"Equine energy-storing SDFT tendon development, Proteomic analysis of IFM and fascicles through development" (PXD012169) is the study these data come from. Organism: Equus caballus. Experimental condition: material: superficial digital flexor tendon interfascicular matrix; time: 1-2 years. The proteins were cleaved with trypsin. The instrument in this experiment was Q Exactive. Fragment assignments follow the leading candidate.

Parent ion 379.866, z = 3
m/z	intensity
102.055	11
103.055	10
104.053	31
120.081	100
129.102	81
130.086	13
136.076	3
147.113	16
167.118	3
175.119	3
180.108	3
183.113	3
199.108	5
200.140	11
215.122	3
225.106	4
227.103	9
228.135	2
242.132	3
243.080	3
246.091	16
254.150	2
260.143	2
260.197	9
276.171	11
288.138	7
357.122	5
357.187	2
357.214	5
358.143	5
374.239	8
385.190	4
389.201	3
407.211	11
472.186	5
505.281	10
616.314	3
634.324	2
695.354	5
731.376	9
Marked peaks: 147.113 (y1 +K); 260.197 (y2 +L); 374.239 (y3 +N); 505.281 (y4 +M); 634.324 (y5 +E); 731.376 (y6 +P); 276.171 (b2 +FK); 407.211 (b3 +M); 129.102 (y1-18); 130.086 (y1-17); 357.214 (y3-17); 616.314 (y5-18); 357.187 (y6-18^2); 389.201 (b3-18); 199.108 (int(PE-28)); 200.140 (int(NL-28)); 227.103 (int(PE)); 228.135 (int(NL)); 246.091 (int(MN)); 260.143 (int(KM)); 358.143 (int(MPE)); 472.186 (int(PEMN)); 102.055 (Imm-E); 104.053 (Imm-M); 120.081 (Imm-F)
Likeliest peptide: FKMPEMNLK
Estimated probability: 0.50
Alternative assignments: FKMPEMNIK 0.50
Neutral mass: 1136.576 Da